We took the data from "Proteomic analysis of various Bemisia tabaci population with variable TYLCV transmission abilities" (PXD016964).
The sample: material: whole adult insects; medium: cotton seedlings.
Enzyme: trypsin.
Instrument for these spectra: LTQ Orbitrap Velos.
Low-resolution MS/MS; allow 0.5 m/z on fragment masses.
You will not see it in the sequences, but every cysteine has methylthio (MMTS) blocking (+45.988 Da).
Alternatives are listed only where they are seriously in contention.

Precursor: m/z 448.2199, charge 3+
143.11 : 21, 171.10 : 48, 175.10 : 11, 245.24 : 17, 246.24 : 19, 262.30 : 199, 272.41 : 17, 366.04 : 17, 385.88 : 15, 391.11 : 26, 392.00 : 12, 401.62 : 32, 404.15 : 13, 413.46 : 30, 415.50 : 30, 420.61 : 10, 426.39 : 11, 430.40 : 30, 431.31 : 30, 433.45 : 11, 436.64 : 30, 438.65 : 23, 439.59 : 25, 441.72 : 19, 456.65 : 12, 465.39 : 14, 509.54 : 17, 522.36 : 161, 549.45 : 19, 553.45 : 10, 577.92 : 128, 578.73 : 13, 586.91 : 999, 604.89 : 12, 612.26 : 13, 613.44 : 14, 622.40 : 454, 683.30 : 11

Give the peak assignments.
- 143.11: a2
- 171.10: b2
- 401.62: y7^2
- 415.50: y11^3
- 522.36: y4
- 577.92: y10-H2O^2
- 586.91: y10^2
- 622.40: y11^2

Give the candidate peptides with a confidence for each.
VAENQAAHFEAR, 99%